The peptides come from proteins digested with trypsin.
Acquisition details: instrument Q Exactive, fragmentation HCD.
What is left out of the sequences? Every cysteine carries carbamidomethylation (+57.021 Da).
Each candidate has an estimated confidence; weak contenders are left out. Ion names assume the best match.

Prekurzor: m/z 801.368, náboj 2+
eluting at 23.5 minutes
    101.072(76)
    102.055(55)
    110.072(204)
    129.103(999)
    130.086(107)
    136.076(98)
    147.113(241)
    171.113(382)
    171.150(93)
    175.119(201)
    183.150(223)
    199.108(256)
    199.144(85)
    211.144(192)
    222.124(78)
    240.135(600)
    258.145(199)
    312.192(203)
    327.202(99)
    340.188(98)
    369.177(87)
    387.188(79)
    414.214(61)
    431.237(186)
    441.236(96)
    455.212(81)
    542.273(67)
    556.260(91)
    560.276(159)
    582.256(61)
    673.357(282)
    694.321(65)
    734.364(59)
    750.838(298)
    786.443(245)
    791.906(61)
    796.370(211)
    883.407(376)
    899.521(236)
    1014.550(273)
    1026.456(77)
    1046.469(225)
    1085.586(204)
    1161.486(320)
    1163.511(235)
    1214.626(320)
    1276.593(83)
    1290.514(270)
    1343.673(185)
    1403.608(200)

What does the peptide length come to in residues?
13 amino acid residues.

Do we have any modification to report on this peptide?
None.

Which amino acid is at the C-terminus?
It is lysine (K).

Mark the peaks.
129.103 is y1-H2O, 171.113 is a2, 883.407 is y7, 1161.486 is y9, 750.838 is y12++, 199.108 is b2, 147.113 is y1, 1046.469 is y8, 796.370 is y6, 312.192 is b3, 1403.608 is y11, 130.086 is y1-NH3, 136.076 is imm. Y, 340.188 is internal PLE, 441.236 is b4, 556.260 is b5, 455.212 is internal PLED, 102.055 is imm. E

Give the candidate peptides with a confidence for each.
TPLEDYSGECFRK
Certainty: 99%
Apparently also in the isolation window: EKEEADLLLEQQR (2+), giving 175.119 is y1, 258.145 is b2, 387.188 is b3, 431.237 is y3, 560.276 is y4, 673.357 is y5, 786.443 is y6, 1014.550 is y8, 1085.586 is y9, 1214.626 is y10, 1343.673 is y11